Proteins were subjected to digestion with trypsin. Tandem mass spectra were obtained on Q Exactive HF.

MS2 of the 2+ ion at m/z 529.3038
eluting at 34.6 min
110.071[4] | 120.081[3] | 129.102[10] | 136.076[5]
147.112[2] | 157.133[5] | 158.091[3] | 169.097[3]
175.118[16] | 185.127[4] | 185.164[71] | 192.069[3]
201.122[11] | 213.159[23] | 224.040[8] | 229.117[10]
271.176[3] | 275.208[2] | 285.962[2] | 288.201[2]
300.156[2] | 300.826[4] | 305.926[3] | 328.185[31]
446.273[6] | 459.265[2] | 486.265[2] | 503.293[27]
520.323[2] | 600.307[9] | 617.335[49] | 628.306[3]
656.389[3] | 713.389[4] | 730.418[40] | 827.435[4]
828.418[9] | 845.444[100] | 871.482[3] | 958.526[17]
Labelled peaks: 175.118 y(1), 288.201 y(2), 446.273 y(4), 503.293 y(5), 617.335 y(6), 730.418 y(7), 845.444 y(8), 958.526 y(9), 213.159 b(2), 328.185 b(3), 158.091 y(1)-17, 271.176 y(2)-17, 486.265 y(5)-17, 600.307 y(6)-17, 713.389 y(7)-17, 827.435 y(8)-18, 828.418 y(8)-17, 185.164 a(2), 201.122 internal LD-28, 229.117 internal LD
Best candidate: VLDLNGGTLR, very strong
Modified residues: none | Monoisotopic mass: 1056.5928 Da | Precursor error: +0.3 ppm | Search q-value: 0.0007 | Residues whose order the peaks leave open: G7-T8